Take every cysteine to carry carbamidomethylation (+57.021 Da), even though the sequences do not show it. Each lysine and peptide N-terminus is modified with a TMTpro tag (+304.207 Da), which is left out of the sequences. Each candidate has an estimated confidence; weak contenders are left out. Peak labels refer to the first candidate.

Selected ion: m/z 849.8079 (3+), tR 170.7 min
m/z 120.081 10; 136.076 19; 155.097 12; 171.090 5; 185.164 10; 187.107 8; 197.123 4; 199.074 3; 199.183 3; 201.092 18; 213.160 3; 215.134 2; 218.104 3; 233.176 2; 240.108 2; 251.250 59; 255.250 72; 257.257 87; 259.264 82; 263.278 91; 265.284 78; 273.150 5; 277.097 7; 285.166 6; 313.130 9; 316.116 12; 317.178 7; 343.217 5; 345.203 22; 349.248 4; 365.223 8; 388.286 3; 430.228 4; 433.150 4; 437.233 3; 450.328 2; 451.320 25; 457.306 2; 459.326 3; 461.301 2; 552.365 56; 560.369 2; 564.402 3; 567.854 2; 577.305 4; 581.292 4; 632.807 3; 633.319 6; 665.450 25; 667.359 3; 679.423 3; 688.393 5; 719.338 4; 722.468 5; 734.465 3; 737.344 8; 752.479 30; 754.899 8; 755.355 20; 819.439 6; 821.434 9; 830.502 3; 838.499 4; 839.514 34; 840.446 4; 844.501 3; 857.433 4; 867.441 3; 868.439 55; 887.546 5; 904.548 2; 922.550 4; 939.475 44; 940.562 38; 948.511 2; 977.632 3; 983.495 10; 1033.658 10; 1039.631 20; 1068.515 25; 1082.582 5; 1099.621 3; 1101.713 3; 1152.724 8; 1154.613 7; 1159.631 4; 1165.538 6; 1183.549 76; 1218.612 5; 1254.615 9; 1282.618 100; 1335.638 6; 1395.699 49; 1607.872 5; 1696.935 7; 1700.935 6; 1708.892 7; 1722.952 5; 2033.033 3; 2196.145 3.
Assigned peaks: 185.164: internal VI-28, 213.160: internal VI, 316.116: internal AED, 451.320: y1, 552.365: y2, 567.854: y8-18^2, 581.292: b2, 665.450: y3, 734.465: y4-18, 737.344: b4-18, 752.479: y4, 755.355: b4, 839.514: y5, 840.446: a5, 868.439: b5, 922.550: y6-18, 939.475: b6, 940.562: y6, 1039.631: y7, 1068.515: b7, 1152.724: y8, 1165.538: b8-18, 1183.549: b8, 1218.612: b9-64, 1254.615: a9, 1282.618: b9, 1395.699: b10, 1708.892: b13
Possible sequences: {"EM[Oxidation]SSIAEDVIIVTSSLTK": "99%"}
Modified residues: oxidation on M2
Molecular formula: C98[13C]14H193N21[15N]4O38S
Cleavages seen: 15 of 17
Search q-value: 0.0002
Measured neutral mass: 2546.402 Da
Order not fixed by the main ion series: E1-M2

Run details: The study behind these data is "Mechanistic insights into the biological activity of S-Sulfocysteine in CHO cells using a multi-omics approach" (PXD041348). Biological source: Cricetulus griseus. Sample conditions: run type: fraction series; strain: CHO-K1 GS; material: cells; extract: tryptic peptides, high pH reversed-phase fraction; fraction: fraction 3. The digestion used trypsin. The instrument was timsTOF Pro.